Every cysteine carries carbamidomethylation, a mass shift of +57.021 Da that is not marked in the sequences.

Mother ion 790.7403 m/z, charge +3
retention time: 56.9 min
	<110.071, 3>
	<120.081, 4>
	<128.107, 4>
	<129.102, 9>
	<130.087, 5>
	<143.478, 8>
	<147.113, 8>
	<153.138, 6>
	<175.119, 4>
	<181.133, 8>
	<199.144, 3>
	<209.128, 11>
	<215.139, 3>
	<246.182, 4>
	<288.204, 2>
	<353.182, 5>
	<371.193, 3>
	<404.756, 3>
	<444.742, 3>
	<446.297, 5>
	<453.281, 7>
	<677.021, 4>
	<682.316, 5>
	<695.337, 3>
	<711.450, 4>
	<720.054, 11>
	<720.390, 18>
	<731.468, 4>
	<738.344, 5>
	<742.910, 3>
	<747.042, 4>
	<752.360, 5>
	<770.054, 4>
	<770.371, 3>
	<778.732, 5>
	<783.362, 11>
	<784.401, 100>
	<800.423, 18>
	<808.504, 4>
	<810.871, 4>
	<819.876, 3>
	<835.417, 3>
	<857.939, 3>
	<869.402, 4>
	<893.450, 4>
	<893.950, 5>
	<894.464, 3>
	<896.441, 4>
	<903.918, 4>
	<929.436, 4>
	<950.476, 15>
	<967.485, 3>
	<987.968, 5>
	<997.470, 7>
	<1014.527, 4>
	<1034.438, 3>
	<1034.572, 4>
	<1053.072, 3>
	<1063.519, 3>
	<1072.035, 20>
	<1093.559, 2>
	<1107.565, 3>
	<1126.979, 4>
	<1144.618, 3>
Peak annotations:
147.113 y1 +K
246.182 y2 +V
446.297 y4 +SL
731.468 y7 +VSV
1034.572 y10 +TSD
742.910 y13++ +RFF
800.423 y14++ +D
857.939 y15++ +D
893.450 y16++ +A
950.476 y17++ +N
1014.527 y18++ +K
1072.035 y19++ +D
1107.565 y20++ +A
130.087 y1-NH3
215.139 y4-NH3++
1063.519 y19-NH3++
997.470 b18-H2O++
129.102 a1
120.081 immonium F
893.950 y16++ iso1
Candidate sequences:
1. [Carbamyl]-IADKNADDRFFTSDVSVSLVK	0.80
Observed mass: 2369.199 Da

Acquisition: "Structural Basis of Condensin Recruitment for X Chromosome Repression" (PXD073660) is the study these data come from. The sample comes from Caenorhabditis elegans. The digesting enzyme was trypsin. The measurements were made on Orbitrap Ascend.